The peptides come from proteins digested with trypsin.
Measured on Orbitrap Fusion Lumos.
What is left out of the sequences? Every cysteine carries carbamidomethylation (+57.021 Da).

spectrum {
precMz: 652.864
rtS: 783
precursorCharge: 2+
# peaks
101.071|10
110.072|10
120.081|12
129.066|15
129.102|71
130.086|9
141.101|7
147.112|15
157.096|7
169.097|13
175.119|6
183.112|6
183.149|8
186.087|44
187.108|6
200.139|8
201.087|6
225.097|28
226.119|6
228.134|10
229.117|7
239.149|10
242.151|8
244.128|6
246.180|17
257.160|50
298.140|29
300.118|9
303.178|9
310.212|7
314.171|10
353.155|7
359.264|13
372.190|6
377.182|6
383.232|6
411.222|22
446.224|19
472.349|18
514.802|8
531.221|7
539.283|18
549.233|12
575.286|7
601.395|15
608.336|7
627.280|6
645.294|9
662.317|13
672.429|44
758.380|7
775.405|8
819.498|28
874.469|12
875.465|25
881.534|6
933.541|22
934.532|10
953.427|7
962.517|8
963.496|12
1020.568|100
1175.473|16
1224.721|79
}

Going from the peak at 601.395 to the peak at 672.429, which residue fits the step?
The match is alanine (A): gap 71.034, residue mass 71.037.

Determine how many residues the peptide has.
13 amino acid residues.

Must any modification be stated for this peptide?
No reportable modification.

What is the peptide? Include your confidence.
GAGVSNFAELIVK
Reliability: confident, 99%

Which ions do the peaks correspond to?
- a2, 101.071
- Imm-F, 120.081
- b2, 129.066
- y1-H2O, 129.102
- y1-NH3, 130.086
- y1, 147.112
- b3, 186.087
- int. GVS-H2O, 226.119
- int. AGV, 228.134
- int. GVS, 244.128
- y2, 246.180
- int. AEL, 314.171
- y3, 359.264
- b5, 372.190
- y4, 472.349
- y5, 601.395
- y6, 672.429
- y7, 819.498
- y8, 933.541
- y9, 1020.568

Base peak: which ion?
The ion y9 accounts for m/z 1020.568: the last 9 residues (SNFAELIVK), charge 1+.

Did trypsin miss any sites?
No site was missed.

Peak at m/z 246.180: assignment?
m/z 246.180 is assigned as y2, that is, the last 2 residues (VK), charge 1+.